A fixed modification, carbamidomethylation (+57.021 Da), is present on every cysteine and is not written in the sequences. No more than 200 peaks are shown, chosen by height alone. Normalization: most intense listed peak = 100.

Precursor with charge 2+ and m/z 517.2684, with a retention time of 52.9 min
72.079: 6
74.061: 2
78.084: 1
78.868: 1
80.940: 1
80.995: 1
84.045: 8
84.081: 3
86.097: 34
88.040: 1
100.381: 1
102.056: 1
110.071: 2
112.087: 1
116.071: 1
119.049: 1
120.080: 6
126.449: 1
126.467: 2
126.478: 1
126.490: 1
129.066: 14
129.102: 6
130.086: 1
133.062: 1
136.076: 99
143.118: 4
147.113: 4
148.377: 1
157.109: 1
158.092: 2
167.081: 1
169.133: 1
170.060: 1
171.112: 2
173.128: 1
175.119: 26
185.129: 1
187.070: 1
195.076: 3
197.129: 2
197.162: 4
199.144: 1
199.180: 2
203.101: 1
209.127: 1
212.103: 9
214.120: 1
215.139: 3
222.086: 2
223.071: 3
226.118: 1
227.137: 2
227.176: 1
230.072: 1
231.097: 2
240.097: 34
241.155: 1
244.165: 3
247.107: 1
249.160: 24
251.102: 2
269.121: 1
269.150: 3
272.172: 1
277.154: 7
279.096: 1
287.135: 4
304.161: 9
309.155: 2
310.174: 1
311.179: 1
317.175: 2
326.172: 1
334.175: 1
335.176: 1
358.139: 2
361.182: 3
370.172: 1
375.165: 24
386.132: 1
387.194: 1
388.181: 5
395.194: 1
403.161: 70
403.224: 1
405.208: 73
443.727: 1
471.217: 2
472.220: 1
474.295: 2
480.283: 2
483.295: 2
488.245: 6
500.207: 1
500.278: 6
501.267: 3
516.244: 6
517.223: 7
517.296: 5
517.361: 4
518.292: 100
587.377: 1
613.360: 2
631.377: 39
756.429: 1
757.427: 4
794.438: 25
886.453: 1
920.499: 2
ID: (pyro)-QQYLLTER
Chance of being right: 0.99
Elemental formula: C46H72N12O15; Precursor mass error: -1.7 ppm; Explained intensity: 80%; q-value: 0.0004; Protein match: Mediator of RNA polymerase II transcription subunit 18 (MED18, A0A8S8ZHE7); Protein's organism: Sordaria macrospora
Peak assignments: 175.119 [y1]; 304.161 [y2]; 405.208 [y3]; 631.377 [y5]; 794.438 [y6]; 240.097 [b2]; 403.161 [b3]; 157.109 [y1-H2O]; 158.092 [y1-NH3]; 287.135 [y2-NH3]; 387.194 [y3-H2O]; 388.181 [y3-NH3]; 500.278 [y4-H2O]; 501.267 [y4-NH3]; 613.360 [y5-H2O]; 222.086 [b2-H2O]; 223.071 [b2-NH3]; 386.132 [b3-NH3]; 84.045 [a1]; 212.103 [a2]; 375.165 [a3]; 197.129 [int LT-H2O]; 199.180 [int LL-CO]; 203.101 [int TE-CO]; 215.139 [int LT]; 227.176 [int LL]; 231.097 [int TE]; 249.160 [int YL-CO]; 277.154 [int YL]; 518.292 [int QYLL]; 74.061 [imm T]; 86.097 [imm L/I]; 102.056 [imm E]; 112.087 [imm R-NH3]; 136.076 [imm Y]

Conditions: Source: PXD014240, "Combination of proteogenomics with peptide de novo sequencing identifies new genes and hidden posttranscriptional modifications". Sample: Sordaria macrospora. Sample details: strain: R19027 (wild type); genotype: wild type; genome: PRJNA391581; material: mycelium; time: 7 days; medium: BMM liquid medium; method: trypsin digestion, pH 8. The peptides result from digestion with trypsin.